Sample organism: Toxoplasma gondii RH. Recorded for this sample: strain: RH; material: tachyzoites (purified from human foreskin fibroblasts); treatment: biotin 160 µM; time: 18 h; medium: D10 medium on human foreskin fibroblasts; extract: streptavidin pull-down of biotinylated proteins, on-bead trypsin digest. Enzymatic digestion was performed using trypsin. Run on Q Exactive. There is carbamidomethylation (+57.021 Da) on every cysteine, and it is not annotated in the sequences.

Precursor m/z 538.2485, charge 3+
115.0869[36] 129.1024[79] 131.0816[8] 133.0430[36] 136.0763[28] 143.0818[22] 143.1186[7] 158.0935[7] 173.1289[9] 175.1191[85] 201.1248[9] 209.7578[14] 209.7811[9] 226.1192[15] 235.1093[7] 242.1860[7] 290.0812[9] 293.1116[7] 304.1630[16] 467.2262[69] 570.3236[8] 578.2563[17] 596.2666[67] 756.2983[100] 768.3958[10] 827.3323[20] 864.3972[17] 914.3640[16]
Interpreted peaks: 115.0869 = a2, 133.0430 = immonium C(cam), 136.0763 = immonium Y, 143.0818 = b2, 158.0935 = y1-NH3, 175.1191 = y1, 242.1860 = internal LK, 290.0812 = internal CE, 293.1116 = internal EY, 304.1630 = y2, 467.2262 = y3, 570.3236 = b6, 578.2563 = y4-H2O, 596.2666 = y4, 756.2983 = y5, 768.3958 = b8-H2O, 827.3323 = y6, 914.3640 = y7
Top hit: AALKDAESACEYER
Posterior probability: 99%
Alternative assignments: none
Mods: only the fixed ones | Molecular formula: C66H105N19O26S | Calculated monoisotopic mass: 1611.7199 Da | Mass error: +2.3 ppm | Backbone bonds with an ion: 9 of 13 | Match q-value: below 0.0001 | Protein: Myosin F (BN1205_029490, B9QML2) | Protein positions: 1147-1160 | Protein's organism: Toxoplasma gondii